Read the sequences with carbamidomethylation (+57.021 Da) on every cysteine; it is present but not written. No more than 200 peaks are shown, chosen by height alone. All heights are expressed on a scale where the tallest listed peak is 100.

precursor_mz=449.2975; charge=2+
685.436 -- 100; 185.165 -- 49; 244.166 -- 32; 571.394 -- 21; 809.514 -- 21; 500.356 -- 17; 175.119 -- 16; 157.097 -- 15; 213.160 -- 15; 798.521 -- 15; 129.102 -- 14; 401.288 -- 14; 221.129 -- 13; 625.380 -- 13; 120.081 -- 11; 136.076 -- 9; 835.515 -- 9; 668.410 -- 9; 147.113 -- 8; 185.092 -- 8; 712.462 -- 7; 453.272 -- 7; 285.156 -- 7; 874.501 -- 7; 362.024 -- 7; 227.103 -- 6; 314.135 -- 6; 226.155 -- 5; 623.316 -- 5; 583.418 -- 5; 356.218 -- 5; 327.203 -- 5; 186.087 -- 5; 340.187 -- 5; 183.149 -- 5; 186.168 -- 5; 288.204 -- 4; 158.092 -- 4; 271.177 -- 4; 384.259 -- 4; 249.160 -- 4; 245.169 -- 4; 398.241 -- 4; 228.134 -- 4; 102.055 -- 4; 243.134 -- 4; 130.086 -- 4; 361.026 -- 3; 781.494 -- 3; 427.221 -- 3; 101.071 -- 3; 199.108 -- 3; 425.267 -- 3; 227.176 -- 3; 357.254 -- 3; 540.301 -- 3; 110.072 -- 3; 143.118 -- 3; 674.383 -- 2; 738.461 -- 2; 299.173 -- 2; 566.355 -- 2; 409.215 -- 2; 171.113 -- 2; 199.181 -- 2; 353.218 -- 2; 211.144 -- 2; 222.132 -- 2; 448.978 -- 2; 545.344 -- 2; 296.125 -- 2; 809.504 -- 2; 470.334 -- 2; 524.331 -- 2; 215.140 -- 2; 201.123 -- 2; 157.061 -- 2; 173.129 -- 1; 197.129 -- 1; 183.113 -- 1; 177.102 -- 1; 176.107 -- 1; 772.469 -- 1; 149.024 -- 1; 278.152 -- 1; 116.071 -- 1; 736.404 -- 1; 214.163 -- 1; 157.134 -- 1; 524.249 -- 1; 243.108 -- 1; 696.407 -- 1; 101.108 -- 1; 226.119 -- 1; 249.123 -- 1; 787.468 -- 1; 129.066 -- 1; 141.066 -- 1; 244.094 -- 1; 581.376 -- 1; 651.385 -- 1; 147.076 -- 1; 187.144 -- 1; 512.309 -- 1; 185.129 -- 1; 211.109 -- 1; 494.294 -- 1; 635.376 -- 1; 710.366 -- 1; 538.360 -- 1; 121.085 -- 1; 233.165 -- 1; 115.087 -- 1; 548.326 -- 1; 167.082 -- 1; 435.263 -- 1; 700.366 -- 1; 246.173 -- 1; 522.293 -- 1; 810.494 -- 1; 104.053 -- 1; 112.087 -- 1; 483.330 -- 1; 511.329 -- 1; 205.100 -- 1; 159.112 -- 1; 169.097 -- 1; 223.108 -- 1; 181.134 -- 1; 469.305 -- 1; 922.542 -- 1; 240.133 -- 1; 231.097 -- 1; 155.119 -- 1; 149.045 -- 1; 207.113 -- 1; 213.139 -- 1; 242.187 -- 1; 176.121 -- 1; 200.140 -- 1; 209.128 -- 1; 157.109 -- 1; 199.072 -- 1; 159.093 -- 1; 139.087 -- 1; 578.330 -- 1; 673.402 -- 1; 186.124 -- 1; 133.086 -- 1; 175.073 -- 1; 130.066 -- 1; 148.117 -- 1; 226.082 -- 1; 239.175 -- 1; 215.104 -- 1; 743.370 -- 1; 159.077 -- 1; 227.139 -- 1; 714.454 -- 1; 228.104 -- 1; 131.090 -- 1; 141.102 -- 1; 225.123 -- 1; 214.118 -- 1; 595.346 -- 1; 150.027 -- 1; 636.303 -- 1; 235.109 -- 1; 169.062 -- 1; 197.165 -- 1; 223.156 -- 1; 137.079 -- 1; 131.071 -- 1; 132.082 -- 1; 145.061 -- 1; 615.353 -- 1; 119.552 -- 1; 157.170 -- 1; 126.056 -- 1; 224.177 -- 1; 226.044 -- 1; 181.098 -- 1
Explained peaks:
175.12,y1
288.20,y2
401.29,y3
500.36,y4
571.39,y5
685.44,y6
798.52,y7
213.16,b2
327.20,b3
398.24,b4
157.11,y1-H2O
158.09,y1-NH3
271.18,y2-NH3
384.26,y3-NH3
483.33,y4-NH3
668.41,y6-NH3
781.49,y7-NH3
185.17,a2
143.12,int(AV-CO)
171.11,int(AV)
186.09,int(NA)
199.18,int(II-CO)
200.14,int(LN-CO)
227.18,int(II)
228.13,int(LN)
285.16,int(NAV)
299.17,int(LNA)
112.09,imm R-NH3
159.09,y1-NH3 13C
176.12,y1 13C
186.17,a2 13C
214.16,b2 13C
First choice: VLNAVIIR
Assignment confidence: 0.99
Monoisotopic mass: 896.5807 Da
Explained intensity: 48%
Cleavages seen: 7 of 7
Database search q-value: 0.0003
Source protein: 60S ribosomal protein L23, putative (Tb09.211.2630, Q38DP2)
Residues: 75-82
Protein's organism: Trypanosoma brucei
Residues whose order the peaks leave open: none

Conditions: The sample originates from Trypanosoma brucei. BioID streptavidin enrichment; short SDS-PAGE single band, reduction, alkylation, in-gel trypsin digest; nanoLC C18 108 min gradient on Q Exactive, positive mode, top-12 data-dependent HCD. The sample: material: cells; time: bloodstream form. The peptides result from digestion with trypsin. Measured on Q Exactive. Fragment peaks have been charge-reduced to 1+ wherever their charge could be determined.